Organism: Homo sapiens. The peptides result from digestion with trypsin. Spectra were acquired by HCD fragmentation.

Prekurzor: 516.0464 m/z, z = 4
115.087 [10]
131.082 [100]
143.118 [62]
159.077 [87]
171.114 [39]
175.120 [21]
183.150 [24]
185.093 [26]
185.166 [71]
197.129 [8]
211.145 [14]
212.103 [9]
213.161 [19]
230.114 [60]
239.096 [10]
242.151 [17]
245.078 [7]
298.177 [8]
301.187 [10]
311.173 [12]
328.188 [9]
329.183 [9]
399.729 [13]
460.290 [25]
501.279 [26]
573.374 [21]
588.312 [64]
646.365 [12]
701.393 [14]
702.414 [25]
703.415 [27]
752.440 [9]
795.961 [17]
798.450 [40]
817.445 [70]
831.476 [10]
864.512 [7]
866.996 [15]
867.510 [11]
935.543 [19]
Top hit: SAAVAASVILRSHPLSPTQR
Posterior probability: 99%
Chemical formula: C89H153N29O27 | Share of listed intensity explained: 76% | Protein's organism: Homo sapiens | Observed mass: 2060.156 Da
Peak assignments: y1 = 175.120, y4 = 501.279, y5 = 588.312, y6 = 701.393, y7 = 798.450, y7^2+ = 399.729, y11^2+ = 646.365, y13^2+ = 752.440, y14^2+ = 795.961, y15^2+ = 831.476, y16^2+ = 866.996, b2 = 159.077, b3 = 230.114, b4 = 329.183, b3-H2O = 212.103, b4-H2O = 311.173, a2 = 131.082, a4 = 301.187, AV-CO internal = 143.118, AV internal = 171.114, PL-CO internal = 183.150, SP internal = 185.093, VI-CO internal = 185.166, PL internal = 211.145, VI internal = 213.161, AAV internal = 242.151, PLS internal = 298.177